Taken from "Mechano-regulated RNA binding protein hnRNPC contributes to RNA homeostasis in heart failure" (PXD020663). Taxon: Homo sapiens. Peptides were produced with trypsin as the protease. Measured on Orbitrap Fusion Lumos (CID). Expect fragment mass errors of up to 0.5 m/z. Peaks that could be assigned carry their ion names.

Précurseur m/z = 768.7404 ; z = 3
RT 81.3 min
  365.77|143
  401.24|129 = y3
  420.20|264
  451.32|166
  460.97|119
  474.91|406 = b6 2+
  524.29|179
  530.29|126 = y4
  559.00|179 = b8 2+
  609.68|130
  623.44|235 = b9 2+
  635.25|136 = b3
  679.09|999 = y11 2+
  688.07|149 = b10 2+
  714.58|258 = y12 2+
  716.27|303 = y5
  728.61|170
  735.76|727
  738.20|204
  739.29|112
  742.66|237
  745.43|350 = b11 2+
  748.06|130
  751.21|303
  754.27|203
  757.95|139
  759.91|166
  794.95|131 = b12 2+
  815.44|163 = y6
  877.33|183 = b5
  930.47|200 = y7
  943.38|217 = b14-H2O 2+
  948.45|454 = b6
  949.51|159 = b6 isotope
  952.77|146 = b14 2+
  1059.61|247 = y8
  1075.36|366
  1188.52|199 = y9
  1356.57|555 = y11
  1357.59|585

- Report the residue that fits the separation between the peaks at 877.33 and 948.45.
  The spacing comes out at 71.12. That corresponds to alanine (A), residue mass 71.04.

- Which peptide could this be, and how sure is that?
  DSK[TMTpro]LEAPAEEDVWEILR
Match confidence: firm, 99%
Next best: n/a

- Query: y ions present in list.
  y3, y4, y5, y6, y7, y8, y9, y11 and y12.